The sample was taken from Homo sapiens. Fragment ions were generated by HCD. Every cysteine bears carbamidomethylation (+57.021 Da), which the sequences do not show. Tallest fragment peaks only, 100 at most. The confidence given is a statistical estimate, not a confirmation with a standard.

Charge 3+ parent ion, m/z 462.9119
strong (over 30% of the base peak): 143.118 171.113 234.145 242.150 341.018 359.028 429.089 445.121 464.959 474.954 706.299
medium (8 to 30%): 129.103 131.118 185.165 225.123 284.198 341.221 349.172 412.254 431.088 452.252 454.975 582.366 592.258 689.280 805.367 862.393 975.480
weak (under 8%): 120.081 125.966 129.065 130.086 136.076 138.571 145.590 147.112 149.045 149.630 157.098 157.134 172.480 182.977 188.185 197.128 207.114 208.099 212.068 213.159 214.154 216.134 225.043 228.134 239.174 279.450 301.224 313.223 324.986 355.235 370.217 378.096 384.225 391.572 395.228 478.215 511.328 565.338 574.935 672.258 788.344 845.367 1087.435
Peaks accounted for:
  143.12 a2
  706.30 y6
  234.15 y2
  171.11 b2
  129.10 y1-H2O
  592.26 y5
  412.25 b4
  689.28 y6-NH3
  349.17 y3
  582.37 b6
  975.48 y9
  284.20 b3
  862.39 y8
  341.22 int(VLQ)
  805.37 y7
  788.34 y7-NH3
  478.22 y4
  565.34 b6-NH3
  147.11 y1
  845.37 y8-NH3
  130.09 y1-NH3
  395.23 b4-NH3
  355.24 int(LQL)
  384.23 int(LGVN)
  216.13 y2-H2O
Rank 1: AVLQLGVNNEDSK (prob. 0.99)
Modified residues: none; Chemical formula: C58H99N17O22; Calculated monoisotopic mass: 1385.7151 Da; Error: -0.9 ppm; Protein match: COMM domain-containing protein 10 (COMMD10, Q9Y6G5); Organism: Homo sapiens